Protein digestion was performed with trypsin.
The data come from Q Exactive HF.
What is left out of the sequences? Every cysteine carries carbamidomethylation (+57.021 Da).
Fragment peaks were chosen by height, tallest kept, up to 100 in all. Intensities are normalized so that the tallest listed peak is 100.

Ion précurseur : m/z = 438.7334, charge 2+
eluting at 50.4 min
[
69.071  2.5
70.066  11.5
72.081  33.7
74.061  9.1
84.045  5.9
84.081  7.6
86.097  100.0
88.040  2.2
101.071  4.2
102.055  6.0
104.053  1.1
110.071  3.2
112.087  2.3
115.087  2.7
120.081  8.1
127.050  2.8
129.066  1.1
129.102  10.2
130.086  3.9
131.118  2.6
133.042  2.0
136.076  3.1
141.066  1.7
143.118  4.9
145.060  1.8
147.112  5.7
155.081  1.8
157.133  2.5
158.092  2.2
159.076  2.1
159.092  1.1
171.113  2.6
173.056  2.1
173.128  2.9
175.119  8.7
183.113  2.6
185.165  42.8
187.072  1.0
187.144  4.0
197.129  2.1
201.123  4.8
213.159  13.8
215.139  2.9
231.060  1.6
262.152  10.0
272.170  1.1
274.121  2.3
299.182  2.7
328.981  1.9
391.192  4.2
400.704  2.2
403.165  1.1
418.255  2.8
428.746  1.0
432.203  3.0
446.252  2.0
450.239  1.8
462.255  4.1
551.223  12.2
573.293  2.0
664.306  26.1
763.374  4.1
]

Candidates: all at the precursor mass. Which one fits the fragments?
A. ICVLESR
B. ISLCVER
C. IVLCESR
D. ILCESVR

Best fit: C
Matched b and y fragment ions: 5 for A, 3 for B, 7 for C and 2 for D.

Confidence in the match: 99%
Fragment annotation: 175.12: y1 +R, 262.15: y2 +S, 391.19: y3 +E, 551.22: y4 +C, 664.31: y5 +L, 763.37: y6 +V, 213.16: b2 +IV, 158.09: y1-NH3, 185.17: a2, 274.12: internal LC, 403.17: internal LCE, 72.08: imm. V, 84.05: imm. E-H2O, 86.10: imm. L/I, 102.06: imm. E, 112.09: imm. R-NH3, 133.04: imm. C(cam)